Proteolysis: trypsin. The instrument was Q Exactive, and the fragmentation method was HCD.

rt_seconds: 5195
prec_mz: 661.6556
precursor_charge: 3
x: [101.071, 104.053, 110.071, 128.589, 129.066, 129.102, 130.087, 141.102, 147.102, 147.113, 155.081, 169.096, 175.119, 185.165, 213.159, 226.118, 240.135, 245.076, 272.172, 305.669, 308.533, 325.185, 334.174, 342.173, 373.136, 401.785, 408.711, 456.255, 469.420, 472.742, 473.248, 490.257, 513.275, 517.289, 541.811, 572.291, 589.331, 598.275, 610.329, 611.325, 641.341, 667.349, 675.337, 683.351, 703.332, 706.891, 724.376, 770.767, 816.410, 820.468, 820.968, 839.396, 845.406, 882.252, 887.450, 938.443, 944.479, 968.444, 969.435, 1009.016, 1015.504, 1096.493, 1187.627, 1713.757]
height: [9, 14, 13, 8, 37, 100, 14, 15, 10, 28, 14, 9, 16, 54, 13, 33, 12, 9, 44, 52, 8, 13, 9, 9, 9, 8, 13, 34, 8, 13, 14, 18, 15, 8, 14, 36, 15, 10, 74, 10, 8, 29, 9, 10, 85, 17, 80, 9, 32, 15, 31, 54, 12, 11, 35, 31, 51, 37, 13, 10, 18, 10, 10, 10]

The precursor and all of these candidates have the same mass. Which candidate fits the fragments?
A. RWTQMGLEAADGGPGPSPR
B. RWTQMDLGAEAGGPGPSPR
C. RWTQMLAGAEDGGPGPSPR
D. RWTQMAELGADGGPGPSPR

Option C.

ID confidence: confident
Peak annotations: 175.12 (y1+), 272.17 (y2+), 456.26 (y4+), 513.28 (y5+), 610.33 (y6+), 305.67 (y6++), 667.35 (y7+), 334.17 (y7++), 724.38 (y8+), 839.40 (y9+), 968.44 (y10+), 1096.49 (y12+), 572.29 (b4+), 703.33 (b5+), 816.41 (b6+), 408.71 (b6++), 887.45 (b7+), 944.48 (b8+), 472.74 (b8++), 1015.50 (b9+), 342.17 (y3-NH3+), 675.34 (a5+), 129.07 (internal AG), 155.08 (internal GP), 245.08 (internal ED), 373.14 (internal GAED), 101.07 (immonium Q), 104.05 (immonium M), 473.25 (b8++ M+1)